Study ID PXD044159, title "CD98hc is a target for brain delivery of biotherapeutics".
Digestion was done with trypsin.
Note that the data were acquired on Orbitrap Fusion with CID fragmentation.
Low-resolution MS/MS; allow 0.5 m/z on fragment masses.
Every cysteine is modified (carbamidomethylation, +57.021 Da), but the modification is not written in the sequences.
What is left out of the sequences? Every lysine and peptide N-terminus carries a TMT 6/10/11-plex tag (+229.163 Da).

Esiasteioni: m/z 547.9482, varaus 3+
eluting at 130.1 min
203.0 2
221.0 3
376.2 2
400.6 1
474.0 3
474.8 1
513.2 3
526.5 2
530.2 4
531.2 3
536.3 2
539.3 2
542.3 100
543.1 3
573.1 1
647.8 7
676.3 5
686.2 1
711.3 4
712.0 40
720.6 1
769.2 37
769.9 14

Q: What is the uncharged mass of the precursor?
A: Neutral mass = 3 × (m/z − 1.00728) = 1640.823 Da.

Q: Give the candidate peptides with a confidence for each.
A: TPEELFHPLGADS (prob. 99%)

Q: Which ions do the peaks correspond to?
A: 221.0: y2; 474.0: b6²⁺; 711.3: b11²⁺; 769.2: b12²⁺; 203.0: y2-H2O

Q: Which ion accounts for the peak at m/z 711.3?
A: m/z 711.3 is assigned as b11²⁺, that is, the first 11 residues (TPEELFHPLGA), charge 2+.

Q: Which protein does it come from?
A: Solute carrier family 2, facilitated glucose transporter member 1 (SLC2A1, P11166), residues 478 to 490.